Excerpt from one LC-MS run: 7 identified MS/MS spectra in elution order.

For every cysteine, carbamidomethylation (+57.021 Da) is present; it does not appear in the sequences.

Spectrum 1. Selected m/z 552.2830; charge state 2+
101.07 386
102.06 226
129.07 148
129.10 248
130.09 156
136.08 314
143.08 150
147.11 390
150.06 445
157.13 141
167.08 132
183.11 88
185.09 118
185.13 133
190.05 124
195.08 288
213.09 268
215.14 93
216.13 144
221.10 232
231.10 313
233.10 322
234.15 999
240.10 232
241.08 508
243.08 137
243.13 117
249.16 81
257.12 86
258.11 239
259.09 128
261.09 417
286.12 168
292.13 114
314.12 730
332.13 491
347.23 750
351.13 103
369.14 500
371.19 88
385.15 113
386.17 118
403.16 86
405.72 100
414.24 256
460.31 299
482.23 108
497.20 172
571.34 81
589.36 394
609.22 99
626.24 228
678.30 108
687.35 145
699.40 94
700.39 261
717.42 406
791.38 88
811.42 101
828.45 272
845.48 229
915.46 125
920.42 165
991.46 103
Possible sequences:
#1 EEQQEILSK | 99%
Intensity explained: 56% | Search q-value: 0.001 | Source protein: Cyclin-G-associated kinase (GAK, A0A8V0YRN4) | Position in protein: 771-779 | Species: Gallus gallus | Measured neutral mass: 1102.551 Da
Fragment annotation:
- 147.11: y1+ +K
- 234.15: y2+ +S
- 347.23: y3+ +L
- 460.31: y4+ +I
- 589.36: y5+ +E
- 717.42: y6+ +Q
- 845.48: y7+ +Q
- 259.09: b2+ +EE
- 129.10: y1-H2O+
- 130.09: y1-NH3+
- 216.13: y2-H2O+
- 571.34: y5-H2O+
- 699.40: y6-H2O+
- 700.39: y6-NH3+
- 828.45: y7-NH3+
- 414.24: y7-H2O++
- 241.08: b2-H2O+
- 369.14: b3-H2O+
- 497.20: b4-H2O+
- 626.24: b5-H2O+
- 102.06: a1+
- 231.10: a2+
- 215.14: internal EI-CO
- 240.10: internal EQ-H2O
- 243.13: internal EI
- 257.12: internal QQ
- 258.11: internal EQ
- 371.19: internal QEI
- 386.17: internal EQQ
- 101.07: imm Q

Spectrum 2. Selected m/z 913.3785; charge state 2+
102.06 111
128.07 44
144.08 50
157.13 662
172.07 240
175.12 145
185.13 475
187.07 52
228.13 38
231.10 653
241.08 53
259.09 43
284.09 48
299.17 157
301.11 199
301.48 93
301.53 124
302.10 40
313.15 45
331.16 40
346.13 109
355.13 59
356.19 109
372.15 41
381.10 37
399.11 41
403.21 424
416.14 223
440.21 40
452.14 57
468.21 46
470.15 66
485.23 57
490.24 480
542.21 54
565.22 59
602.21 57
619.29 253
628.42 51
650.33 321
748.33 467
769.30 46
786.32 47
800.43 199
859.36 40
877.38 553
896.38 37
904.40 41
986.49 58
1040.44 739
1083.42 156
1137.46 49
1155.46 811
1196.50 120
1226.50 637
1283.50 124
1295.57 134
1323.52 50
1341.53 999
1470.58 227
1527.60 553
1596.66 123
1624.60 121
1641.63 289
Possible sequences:
#1 ALNGEDADYEEESPMR | 99%
Intensity explained: 82% | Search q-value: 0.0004 | Source protein: Spindle and kinetochore associated complex subunit 3 (SKA3, A0A8V0XP12) | Position in protein: 28-43 | Species: Gallus gallus | Measured neutral mass: 1824.742 Da
Fragment annotation:
- 175.12: y1+ +R
- 403.21: y3+ +PM
- 490.24: y4+ +S
- 619.29: y5+ +E
- 748.33: y6+ +E
- 877.38: y7+ +E
- 1040.44: y8+ +Y
- 1155.46: y9+ +D
- 1226.50: y10+ +A
- 1341.53: y11+ +D
- 1470.58: y12+ +E
- 1527.60: y13+ +G
- 1641.63: y14+ +N
- 185.13: b2+ +AL
- 299.17: b3+ +N
- 356.19: b4+ +G
- 485.23: b5+ +E
- 786.32: b8+ +DAD
- 859.36: y7-H2O+
- 1137.46: y9-H2O+
- 1323.52: y11-H2O+
- 1624.60: y14-NH3+
- 468.21: b5-NH3+
- 769.30: b8-NH3+
- 157.13: a2+
- 172.07: internal NG
- 187.07: internal GE
- 228.13: internal LN
- 231.10: internal EE-CO
- 241.08: internal EE-H2O
- 259.09: internal EE
- 284.09: internal GED-H2O
- 301.11: internal NGE
- 302.10: internal GED
- 346.13: internal EES
- 416.14: internal NGED
- 102.06: imm E

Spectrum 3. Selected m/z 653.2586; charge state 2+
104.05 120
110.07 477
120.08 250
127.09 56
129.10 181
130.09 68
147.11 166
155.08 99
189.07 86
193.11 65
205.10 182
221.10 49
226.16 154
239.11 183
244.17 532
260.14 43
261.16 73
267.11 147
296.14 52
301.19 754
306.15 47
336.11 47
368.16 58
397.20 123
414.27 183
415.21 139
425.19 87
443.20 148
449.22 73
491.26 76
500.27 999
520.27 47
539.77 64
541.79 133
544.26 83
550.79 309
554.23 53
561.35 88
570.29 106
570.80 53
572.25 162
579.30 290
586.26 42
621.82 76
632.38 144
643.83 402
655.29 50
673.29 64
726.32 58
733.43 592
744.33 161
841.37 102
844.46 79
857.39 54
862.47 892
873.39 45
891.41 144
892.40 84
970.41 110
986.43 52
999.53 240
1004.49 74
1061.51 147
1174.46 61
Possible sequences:
#1 MGM[+15.9949]EGMGFGMNK | 90%
Intensity explained: 12% | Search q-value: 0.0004 | Source protein: Heterogeneous nuclear ribonucleoprotein M (HNRNPM, A0A8V1AIA0) | Position in protein: 369-380 | Species: Gallus gallus | Measured neutral mass: 1304.503 Da
Fragment annotation:
- 147.11: y1+ +K
- 261.16: y2+ +N
- 449.22: y4+ +GM
- 841.37: y8+
- 970.41: y9+ +E
- 189.07: b2+ +MG
- 336.11: b3+ +M[+15.9949]
- 129.10: y1-H2O+
- 130.09: y1-NH3+
- 104.05: imm M
- 120.08: imm F

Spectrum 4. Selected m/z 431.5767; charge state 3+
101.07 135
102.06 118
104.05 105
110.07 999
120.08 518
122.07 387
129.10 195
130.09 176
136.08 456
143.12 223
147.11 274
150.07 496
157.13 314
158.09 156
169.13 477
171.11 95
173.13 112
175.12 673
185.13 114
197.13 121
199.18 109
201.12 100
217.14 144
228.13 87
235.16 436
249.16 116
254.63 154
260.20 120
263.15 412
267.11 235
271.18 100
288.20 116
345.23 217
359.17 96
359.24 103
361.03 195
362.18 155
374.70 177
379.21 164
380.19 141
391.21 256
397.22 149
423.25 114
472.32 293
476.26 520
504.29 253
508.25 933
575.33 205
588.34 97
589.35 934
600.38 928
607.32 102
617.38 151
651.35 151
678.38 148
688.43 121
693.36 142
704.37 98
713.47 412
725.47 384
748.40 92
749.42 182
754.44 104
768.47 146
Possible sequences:
#1 HELQPVIMGIR | 99%
Intensity explained: 35% | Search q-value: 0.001 | Measured neutral mass: 1291.708 Da
Fragment annotation:
- 175.12: y1+ +R
- 288.20: y2+ +I
- 345.23: y3+ +G
- 476.26: y4+ +M
- 589.35: y5+ +I
- 267.11: b2+ +HE
- 380.19: b3+ +L
- 508.25: b4+ +Q
- 254.63: b4++
- 704.37: b6+ +PV
- 158.09: y1-NH3+
- 271.18: y2-NH3+
- 362.18: b3-H2O+
- 101.07: imm Q
- 102.06: imm E
- 104.05: imm M
- 110.07: imm H

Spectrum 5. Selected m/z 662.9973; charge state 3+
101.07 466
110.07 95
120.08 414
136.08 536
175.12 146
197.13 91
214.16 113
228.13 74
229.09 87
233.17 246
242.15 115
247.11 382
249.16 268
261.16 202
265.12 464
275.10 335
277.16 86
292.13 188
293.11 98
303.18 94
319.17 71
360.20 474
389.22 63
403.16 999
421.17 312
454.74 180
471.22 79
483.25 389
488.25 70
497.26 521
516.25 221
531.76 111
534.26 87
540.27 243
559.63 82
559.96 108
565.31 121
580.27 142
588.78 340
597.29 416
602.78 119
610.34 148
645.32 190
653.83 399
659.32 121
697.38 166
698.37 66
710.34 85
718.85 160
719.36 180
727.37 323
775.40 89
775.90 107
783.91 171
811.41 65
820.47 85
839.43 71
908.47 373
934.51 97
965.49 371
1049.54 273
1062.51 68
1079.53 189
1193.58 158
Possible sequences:
#1 EYQLFLNNGPNSLHGGAR | 99%
Intensity explained: 81% | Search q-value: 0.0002 | Source protein: Aldose 1-epimerase (GALM, A0A8V0YZL3) | Position in protein: 96-113 | Species: Gallus gallus | Measured neutral mass: 1985.970 Da
Fragment annotation:
- 175.12: y1+ +R
- 303.18: y3+ +GA
- 360.20: y4+ +G
- 497.26: y5+ +H
- 610.34: y6+ +L
- 697.38: y7+ +S
- 811.41: y8+ +N
- 908.47: y9+ +P
- 454.74: y9++
- 965.49: y10+ +G
- 483.25: y10++
- 540.27: y11++ +N
- 1193.58: y12+ +N
- 597.29: y12++
- 653.83: y13++ +L
- 727.37: y14++ +F
- 783.91: y15++ +L
- 421.17: b3+ +EYQ
- 534.26: b4+ +L
- 1062.51: y11-NH3+
- 531.76: y11-NH3++
- 588.78: y12-NH3++
- 645.32: y13-NH3++
- 718.85: y14-NH3++
- 775.40: y15-NH3++
- 839.43: y16-NH3++
- 275.10: b2-H2O+
- 403.16: b3-H2O+
- 516.25: b4-H2O+
- 265.12: a2+
- 214.16: internal QL-CO
- 228.13: internal LN
- 229.09: internal NN
- 233.17: internal LF-CO
- 242.15: internal QL
- 261.16: internal LF
- 292.13: internal YQ
- 389.22: internal QLF
- 101.07: imm Q
- 110.07: imm H
- 120.08: imm F
- 136.08: imm Y
- 719.36: y14-NH3++ 13C
- 775.90: y15-NH3++ 13C

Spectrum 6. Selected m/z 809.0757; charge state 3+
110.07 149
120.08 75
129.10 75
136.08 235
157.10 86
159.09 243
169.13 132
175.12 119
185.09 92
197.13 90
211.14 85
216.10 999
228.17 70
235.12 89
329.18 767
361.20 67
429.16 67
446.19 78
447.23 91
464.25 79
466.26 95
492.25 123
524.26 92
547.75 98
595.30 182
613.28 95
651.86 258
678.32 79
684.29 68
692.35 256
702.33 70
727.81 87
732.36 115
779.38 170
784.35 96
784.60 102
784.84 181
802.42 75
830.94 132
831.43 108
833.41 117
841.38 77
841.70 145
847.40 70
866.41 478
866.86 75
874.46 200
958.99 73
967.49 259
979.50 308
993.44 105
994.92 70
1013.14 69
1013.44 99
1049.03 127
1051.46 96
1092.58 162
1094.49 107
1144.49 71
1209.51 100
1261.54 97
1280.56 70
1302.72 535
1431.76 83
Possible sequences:
#1 TNLYWSGTAEPLLLSSPEHPGR | 99%
Intensity explained: 67% | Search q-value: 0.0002 | Source protein: N-sulfoglucosamine sulfohydrolase (SGSH, A0A8V1AHD9) | Position in protein: 357-378 | Species: Gallus gallus | Measured neutral mass: 2424.205 Da
Fragment annotation:
- 175.12: y1+ +R
- 466.26: y4+ +HPG
- 595.30: y5+ +E
- 692.35: y6+ +P
- 779.38: y7+ +S
- 866.41: y8+ +S
- 979.50: y9+ +L
- 1092.58: y10+ +L
- 1302.72: y12+ +PL
- 651.86: y12++
- 1431.76: y13+ +E
- 802.42: y15++ +TA
- 830.94: y16++ +G
- 874.46: y17++ +S
- 967.49: y18++ +W
- 216.10: b2+ +TN
- 329.18: b3+ +L
- 492.25: b4+ +Y
- 678.32: b5+ +W
- 1049.03: b19++
- 958.99: y18-NH3++
- 464.25: a4+
- 157.10: internal SP-CO
- 185.09: internal SP
- 211.14: internal PL
- 235.12: internal HP
- 110.07: imm H
- 136.08: imm Y
- 159.09: imm W

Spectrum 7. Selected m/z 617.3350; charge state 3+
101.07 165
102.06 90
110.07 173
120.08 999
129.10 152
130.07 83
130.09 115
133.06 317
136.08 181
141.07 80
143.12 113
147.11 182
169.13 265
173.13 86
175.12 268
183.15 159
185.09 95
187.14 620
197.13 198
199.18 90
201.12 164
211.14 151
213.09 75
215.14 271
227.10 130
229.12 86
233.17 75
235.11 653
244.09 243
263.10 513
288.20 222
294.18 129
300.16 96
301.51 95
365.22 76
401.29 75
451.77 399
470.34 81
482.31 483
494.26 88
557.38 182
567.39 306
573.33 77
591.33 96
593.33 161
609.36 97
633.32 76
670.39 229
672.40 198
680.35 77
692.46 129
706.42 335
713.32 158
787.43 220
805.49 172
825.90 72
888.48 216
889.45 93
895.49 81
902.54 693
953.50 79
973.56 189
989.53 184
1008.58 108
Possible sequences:
#1 TLFSTTPLTTDDGVLLR | 99%
Intensity explained: 31% | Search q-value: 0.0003 | Source protein: Dual E2 ubiquitin-conjugating enzyme/E3 ubiquitin-protein ligase BIRC6 (BIRC6, A0A8V0XP61) | Position in protein: 3989-4005 | Species: Gallus gallus | Measured neutral mass: 1848.983 Da
Fragment annotation:
- 175.12: y1+ +R
- 288.20: y2+ +L
- 401.29: y3+ +L
- 557.38: y5+ +GV
- 672.40: y6+ +D
- 787.43: y7+ +D
- 888.48: y8+ +T
- 989.53: y9+ +T
- 215.14: b2+ +TL
- 591.33: y11-H2O++
- 197.13: b2-H2O+
- 633.32: b6-H2O+
- 187.14: a2+
- 300.16: internal TTP
- 120.08: imm F

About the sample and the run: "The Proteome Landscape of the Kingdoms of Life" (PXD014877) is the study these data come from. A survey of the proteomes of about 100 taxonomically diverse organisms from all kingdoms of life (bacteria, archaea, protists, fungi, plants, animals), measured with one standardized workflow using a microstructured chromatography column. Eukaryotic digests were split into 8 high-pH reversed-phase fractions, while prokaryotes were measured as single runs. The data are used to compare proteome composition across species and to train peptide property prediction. Experimental condition: organism: Gallus gallus; fraction: high-pH fraction 7. Proteins were proteolysed with trypsin. Setup: Q Exactive, HCD.